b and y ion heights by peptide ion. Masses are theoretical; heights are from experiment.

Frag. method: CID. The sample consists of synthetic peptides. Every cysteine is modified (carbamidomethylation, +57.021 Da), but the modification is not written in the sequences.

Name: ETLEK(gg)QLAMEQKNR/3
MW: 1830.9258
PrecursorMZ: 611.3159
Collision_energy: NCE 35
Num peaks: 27
175.1190 13 y1+
231.0975 26 b2+
273.1613 66 y4++
289.1619 92 y2+
337.6826 53 y5++
403.2029 316 y6++
417.2568 92 y3+
438.7214 526 y7++
473.2242 26 b4+
495.2635 395 y8++
545.3154 171 y4+
559.2928 999 y9++
579.7948 105 b9++
644.3161 13 b10++
674.3580 145 y5+
680.3617 881 y10++
708.3454 13 b11++
715.3621 13 b5+
744.8830 697 y11++
772.3929 26 b12++
801.4250 644 y12++
805.3985 158 y6+
829.4143 39 b13++
843.4207 13 b6+
851.9489 53 y13++
876.4356 79 y7+
989.5197 26 y8+

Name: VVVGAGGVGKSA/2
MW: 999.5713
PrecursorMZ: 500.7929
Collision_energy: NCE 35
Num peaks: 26
177.0870 160 y2+
199.1441 430 b2+
288.1610 40 y7++
298.2125 130 b3+
305.1819 80 y3+
323.6796 20 y8++
355.2340 100 b4+
362.2034 270 y4+
401.7245 699 y10++
412.7531 220 b10++
426.2711 350 b5+
451.2587 60 y11++
456.2691 959 b11++
461.2718 470 y5+
483.2926 659 b6+
518.2933 170 y6+
540.3140 90 b7+
575.3148 460 y7+
639.3824 300 b8+
646.3519 150 y8+
696.4039 150 b9+
703.3734 619 y9+
802.4418 999 y10+
824.4988 669 b10+
901.5101 20 y11+
911.5309 90 b11+

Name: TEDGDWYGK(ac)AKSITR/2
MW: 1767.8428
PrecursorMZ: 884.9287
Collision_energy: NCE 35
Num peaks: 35
276.1666 50 y2+
346.1245 10 b3+
389.2507 70 y3+
403.1460 10 b4+
423.2638 10 y7++
451.7745 70 y8++
476.2827 420 y4+
518.1729 130 b5+
533.3062 60 y9++
583.2435 10 b10++
604.3777 310 y5+
626.3458 789 y10++
675.4148 559 y6+
683.8593 80 y11++
690.8069 20 b12++
704.2522 70 b6+
712.3701 979 y12++
747.3490 30 b13++
769.8835 769 y13++
834.4048 50 y14++
845.5203 200 y7+
867.3156 250 b7+
902.5418 999 y8+
924.3370 10 b8+
1065.6051 699 y9+
1094.4425 80 b9+
1165.4796 70 b10+
1251.6844 490 y10+
1293.5746 60 b11+
1366.7114 30 y11+
1380.6067 40 b12+
1423.7328 40 y12+
1493.6907 50 b13+
1538.7598 50 y13+
1594.7384 50 b14+